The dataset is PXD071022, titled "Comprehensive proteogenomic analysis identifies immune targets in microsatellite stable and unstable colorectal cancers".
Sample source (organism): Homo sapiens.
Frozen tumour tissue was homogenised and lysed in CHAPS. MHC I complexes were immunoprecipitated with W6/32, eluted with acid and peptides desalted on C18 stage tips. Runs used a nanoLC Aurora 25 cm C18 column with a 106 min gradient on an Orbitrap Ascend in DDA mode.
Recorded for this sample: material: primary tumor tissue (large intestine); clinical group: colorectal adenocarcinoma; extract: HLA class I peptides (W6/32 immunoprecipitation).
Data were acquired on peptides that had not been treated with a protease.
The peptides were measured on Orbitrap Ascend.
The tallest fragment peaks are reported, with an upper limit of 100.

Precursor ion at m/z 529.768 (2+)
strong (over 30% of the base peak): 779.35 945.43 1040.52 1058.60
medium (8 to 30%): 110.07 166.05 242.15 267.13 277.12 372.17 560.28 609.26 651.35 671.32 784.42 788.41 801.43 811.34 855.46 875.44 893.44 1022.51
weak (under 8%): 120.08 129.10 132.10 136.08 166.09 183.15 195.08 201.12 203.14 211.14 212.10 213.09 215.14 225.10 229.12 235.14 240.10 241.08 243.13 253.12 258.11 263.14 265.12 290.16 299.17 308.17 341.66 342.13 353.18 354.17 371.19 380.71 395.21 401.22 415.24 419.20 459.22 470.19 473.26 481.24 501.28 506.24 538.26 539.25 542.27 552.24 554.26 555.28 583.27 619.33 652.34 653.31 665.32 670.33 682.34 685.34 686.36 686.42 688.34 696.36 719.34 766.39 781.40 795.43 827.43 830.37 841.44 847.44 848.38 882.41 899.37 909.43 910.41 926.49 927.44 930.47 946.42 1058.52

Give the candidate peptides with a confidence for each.
QELQGIHSF
P(correct): 99%
Runners-up: nothing close

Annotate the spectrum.
ion	m/z
imm H	110.07
imm F	120.08
y1	166.09
b2-18	240.10
b2-17	241.08
y2	253.12
b2	258.11
int(LQG)	299.17
int(GIH)	308.17
b3-18	353.18
b3-17	354.17
b3	371.19
y3-18	372.17
int(GIHS)	395.21
y7^2	401.22
b4-18	481.24
b5-18	538.26
b5-17	539.25
y5-18	542.27
y5	560.28
b6-18	651.35
y6-18	670.33
y6-17	671.32
y6	688.34
b7-18	788.41
y7	801.43
b8-18	875.44
b8	893.44
y8	930.47
parent	1058.52